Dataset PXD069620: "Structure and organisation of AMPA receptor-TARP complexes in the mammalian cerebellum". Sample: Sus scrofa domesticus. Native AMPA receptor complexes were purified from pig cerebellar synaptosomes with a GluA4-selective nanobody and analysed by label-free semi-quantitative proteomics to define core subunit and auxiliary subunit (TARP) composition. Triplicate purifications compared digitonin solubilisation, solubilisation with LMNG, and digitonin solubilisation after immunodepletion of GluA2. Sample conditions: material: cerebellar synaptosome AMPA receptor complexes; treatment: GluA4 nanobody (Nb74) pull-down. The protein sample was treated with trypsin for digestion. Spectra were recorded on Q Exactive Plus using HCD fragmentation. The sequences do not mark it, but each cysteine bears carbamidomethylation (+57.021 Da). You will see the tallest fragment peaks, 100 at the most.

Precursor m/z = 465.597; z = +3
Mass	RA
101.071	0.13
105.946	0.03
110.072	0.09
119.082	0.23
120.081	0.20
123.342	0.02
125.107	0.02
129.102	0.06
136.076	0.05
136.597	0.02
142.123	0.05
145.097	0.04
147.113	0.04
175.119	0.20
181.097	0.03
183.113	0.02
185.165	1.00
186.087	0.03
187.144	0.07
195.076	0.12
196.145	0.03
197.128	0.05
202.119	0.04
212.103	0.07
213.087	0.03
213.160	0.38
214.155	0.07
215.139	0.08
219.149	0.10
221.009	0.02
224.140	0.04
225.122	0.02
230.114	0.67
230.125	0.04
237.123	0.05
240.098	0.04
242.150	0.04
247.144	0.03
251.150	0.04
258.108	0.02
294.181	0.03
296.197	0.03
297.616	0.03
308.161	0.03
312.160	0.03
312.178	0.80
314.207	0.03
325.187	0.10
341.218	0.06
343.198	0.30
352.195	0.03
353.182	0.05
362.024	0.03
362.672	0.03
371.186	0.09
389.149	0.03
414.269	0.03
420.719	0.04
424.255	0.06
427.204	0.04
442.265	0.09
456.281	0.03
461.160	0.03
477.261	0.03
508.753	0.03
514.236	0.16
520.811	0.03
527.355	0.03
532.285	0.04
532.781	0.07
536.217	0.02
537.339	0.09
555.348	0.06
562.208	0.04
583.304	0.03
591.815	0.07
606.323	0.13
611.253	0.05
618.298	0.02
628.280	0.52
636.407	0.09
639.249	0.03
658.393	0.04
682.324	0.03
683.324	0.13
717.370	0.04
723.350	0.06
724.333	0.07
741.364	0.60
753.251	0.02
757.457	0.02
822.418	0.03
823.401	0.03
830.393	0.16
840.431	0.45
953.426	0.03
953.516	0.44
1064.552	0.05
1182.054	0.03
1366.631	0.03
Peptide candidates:
- VLTQLVLNSDHR - 0.99
Modified residues: none; Theoretical neutral mass: 1393.7678 Da; Intensity explained: 75%; Bond coverage: 10 of 11; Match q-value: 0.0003; Measured neutral mass: 1393.769 Da; Residues whose order the peaks leave open: V1-L2
Fragment assignments: 101.071 (Q immonium), 110.072 (H immonium), 175.119 (y_1), 185.165 (a_2), 187.144 (int(LT-CO)), 197.128 (int(LT-H2O)), 202.119 (int(TQ-CO)), 212.103 (int(TQ-H2O)), 213.160 (b_2), 214.155 (int(QL-CO)), 215.139 (int(LT)), 230.114 (int(TQ)), 242.150 (int(QL)), 296.197 (b_3-H2O), 312.178 (y_2), 314.207 (b_3), 325.187 (int(LTQ-H2O)), 341.218 (int(QLV)), 343.198 (int(LTQ)), 362.672 (y_6-NH3++), 371.186 (y_6++), 414.269 (a_4), 420.719 (y_7++), 424.255 (b_4-H2O), 427.204 (y_3), 442.265 (b_4), 456.281 (int(LTQL)), 477.261 (y_8++), 514.236 (y_4), 527.355 (a_5), 532.285 (y_9-H2O++), 532.781 (y_9-NH3++), 537.339 (b_5-H2O), 555.348 (b_5), 583.304 (y_10-NH3++), 591.815 (y_10++), 611.253 (y_5-NH3), 628.280 (y_5), 636.407 (b_6-H2O), 723.350 (y_6-H2O), 724.333 (y_6-NH3), 741.364 (y_6), 822.418 (y_7-H2O), 823.401 (y_7-NH3), 840.431 (y_7), 953.516 (y_8), 1064.552 (y_9-NH3)